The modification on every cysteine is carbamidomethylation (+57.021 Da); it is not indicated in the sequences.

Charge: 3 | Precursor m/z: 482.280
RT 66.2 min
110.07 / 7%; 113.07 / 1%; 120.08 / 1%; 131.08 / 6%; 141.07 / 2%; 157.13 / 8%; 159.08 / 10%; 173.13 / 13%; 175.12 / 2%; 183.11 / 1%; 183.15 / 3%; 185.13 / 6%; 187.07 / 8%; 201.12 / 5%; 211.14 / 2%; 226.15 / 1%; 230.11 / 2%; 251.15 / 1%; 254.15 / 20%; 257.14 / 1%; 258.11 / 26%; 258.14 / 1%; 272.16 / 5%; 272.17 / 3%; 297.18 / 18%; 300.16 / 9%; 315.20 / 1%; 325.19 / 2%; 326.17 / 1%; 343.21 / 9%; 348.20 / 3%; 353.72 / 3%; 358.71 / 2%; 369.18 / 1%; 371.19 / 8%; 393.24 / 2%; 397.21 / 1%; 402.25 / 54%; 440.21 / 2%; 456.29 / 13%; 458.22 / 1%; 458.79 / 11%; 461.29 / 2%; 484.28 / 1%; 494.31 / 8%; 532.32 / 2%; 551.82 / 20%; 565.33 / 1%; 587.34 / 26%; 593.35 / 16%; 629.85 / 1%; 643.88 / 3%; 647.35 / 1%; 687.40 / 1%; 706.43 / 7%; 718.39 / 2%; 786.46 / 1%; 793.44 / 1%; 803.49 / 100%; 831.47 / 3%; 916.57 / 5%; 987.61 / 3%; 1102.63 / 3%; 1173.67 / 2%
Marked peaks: 175.12 y1 +R, 272.17 y2 +P, 343.21 y3 +A, 456.29 y4 +I, 593.35 y5 +H, 297.18 y5++, 706.43 y6 +L, 353.72 y6++, 803.49 y7 +P, 402.25 y7++, 916.57 y8 +L, 458.79 y8++, 987.61 y9 +A, 494.31 y9++, 643.88 y12++ +LAD, 687.40 y13++ +S, 159.08 b2 +AS, 272.16 b3 +L, 458.22 b5 +AD, 1102.63 b11, 551.82 b11++, 1173.67 b12 +A, 587.34 b12++, 786.46 y7-NH3, 141.07 b2-H2O, 254.15 b3-H2O, 325.19 b4-H2O, 440.21 b5-H2O, 131.08 a2, 157.13 internal LA-CO, 173.13 internal SL-CO, 183.11 internal SL-H2O, 183.15 internal LP-CO, 185.13 internal LA, 187.07 internal AD, 201.12 internal SL, 211.14 internal LP, 251.15 internal LH, 258.11 internal ADA, 300.16 internal LAD, 348.20 internal PLH, 371.19 internal LADA, 397.21 internal DALP, 461.29 internal LPLH, 532.32 internal PLHIA, 110.07 immonium H
Rank 1: ASLADALPLHIAPR, probability 99%
Formula: C65H109N19O18 | Share of listed intensity explained: 95% | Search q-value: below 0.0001 | From protein: E3 ubiquitin-protein ligase ZNRF1 (ZNRF1, Q8ND25) | Taxon: Homo sapiens | Residues the ladder does not order: A4-D5

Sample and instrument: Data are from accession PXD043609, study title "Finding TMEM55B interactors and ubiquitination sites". In terms of species, the sample is from Homo sapiens. The sample: strain: U2OS; material: cells; genotype: overexpression of TMEM55B-GFP; extract: GFP immunoprecipitation, gel bands. Proteolysis: trypsin. The measurements used Orbitrap Fusion Lumos as the mass spectrometer and HCD for fragmentation.